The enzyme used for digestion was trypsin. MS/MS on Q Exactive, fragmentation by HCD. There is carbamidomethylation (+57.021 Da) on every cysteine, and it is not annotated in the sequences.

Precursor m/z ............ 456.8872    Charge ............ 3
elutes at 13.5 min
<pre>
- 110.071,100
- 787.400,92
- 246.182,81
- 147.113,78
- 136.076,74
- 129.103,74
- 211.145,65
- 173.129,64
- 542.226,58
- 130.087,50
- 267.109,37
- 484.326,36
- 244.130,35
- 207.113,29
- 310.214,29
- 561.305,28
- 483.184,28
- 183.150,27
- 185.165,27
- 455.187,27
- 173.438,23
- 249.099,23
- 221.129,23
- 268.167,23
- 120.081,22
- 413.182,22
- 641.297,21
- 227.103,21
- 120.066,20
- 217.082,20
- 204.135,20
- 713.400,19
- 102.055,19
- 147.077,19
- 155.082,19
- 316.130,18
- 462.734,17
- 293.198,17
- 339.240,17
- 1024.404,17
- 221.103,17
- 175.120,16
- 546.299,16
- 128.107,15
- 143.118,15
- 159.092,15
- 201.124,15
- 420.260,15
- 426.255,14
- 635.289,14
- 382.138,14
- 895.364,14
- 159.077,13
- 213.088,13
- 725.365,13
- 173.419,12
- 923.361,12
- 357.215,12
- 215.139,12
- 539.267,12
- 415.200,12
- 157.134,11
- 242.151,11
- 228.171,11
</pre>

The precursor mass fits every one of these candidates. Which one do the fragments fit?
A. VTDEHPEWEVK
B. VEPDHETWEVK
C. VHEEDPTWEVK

Choose A, VTDEHPEWEVK.

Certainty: firm, 99%
Assigned peaks: y1 at 147.113, y2 at 246.182, y4 at 561.305, y6 at 787.400, y7++ at 462.734, y10++ at 635.289, b2 at 201.124, y1-H2O at 129.103, y1-NH3 at 130.087, y2-H2O at 228.171, y3-H2O at 357.215, a2 at 173.129, DEH internal at 382.138, PEW internal at 413.182, WEV internal at 415.200, TDEH internal at 483.184, PEWE internal at 542.226, PEWEV internal at 641.297, Imm-E at 102.055, Imm-H at 110.071, Imm-W at 159.092